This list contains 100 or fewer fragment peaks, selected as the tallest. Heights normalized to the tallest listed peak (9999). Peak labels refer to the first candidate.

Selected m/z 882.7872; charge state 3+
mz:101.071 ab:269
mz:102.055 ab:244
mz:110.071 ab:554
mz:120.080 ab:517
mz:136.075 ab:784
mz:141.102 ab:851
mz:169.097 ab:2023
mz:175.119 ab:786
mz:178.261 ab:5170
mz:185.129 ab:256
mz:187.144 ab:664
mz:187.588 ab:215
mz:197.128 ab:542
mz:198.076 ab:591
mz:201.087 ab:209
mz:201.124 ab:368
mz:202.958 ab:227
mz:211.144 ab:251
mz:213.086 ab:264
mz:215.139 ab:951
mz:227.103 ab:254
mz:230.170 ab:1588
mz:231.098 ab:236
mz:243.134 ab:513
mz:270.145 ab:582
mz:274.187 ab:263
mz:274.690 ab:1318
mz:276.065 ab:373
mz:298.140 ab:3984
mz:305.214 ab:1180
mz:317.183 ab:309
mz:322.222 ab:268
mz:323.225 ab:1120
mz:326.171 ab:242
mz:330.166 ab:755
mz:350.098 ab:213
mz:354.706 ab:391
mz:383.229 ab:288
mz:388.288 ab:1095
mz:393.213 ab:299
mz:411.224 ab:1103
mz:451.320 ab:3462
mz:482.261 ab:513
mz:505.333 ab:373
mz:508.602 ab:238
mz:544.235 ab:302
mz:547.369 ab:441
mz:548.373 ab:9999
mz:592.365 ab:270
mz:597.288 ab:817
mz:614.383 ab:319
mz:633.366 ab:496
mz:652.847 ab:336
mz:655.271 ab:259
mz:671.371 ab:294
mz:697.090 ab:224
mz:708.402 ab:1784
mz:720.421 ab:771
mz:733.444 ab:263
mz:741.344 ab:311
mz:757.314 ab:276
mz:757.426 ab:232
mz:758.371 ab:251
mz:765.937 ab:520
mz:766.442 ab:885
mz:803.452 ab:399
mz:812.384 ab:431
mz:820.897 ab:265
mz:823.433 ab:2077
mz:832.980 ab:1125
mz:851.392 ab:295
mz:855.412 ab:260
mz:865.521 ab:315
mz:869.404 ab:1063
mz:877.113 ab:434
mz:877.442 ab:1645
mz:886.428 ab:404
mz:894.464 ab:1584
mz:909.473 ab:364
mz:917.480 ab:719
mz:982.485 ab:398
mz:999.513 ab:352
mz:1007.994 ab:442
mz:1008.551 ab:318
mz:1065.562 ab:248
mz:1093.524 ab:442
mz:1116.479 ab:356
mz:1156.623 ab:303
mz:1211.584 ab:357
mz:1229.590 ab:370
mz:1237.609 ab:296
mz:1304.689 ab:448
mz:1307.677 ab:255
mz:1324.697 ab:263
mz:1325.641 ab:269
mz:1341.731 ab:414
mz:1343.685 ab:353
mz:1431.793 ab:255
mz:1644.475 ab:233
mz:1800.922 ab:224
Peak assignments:
  451.320 y1 +K[+304.2071]
  548.373 y2 +P
  274.690 y2^2
  708.402 y3 +C[+57.0215]
  354.706 y3^2
  823.433 y4 +D
  894.464 y5 +A
  1304.689 y9
  652.847 y9^2
  215.139 b2 +TL
  330.166 b3 +D
  758.371 b7
  886.428 b8 +Q
  999.513 b9 +L
  1229.590 b11 +TE
  877.442 y5-17
  197.128 b2-18
  741.344 b7-17
  869.404 b8-17
  982.485 b9-17
  1211.584 b11-18
  187.144 a2
  877.113 precursor-17^3
  141.102 internal PA-28
  169.097 internal PA
  185.129 internal LA
  201.087 internal AE
  201.124 internal LS
  211.144 internal IP
  213.086 internal TE-18
  231.098 internal TE
  243.134 internal EI
  276.065 internal DC[+57.0215]
  298.140 internal PAE
  411.224 internal EIPA
  482.261 internal PAELA
  597.288 internal PAELAD
  101.071 immonium Q
  102.055 immonium E
  305.214 cleaved tag
Assignment: TLDLSNNQLTEIPAELADC[+57.0215]PK[+304.2071]
Conf.: 90%
Molecular formula: C107[13C]7H189N27[15N]2O40S
Precursor mass error: -5.5 ppm
Intensity explained: 59%
Residues the ladder does not order: T1-L2, L4-N7, T10-E11, P13-L16

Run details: The biological source of the sample is Mus musculus. Experimental condition: material: heart. The peptides result from digestion with trypsin. MS instrument: Orbitrap Fusion Lumos | fragmentation: HCD.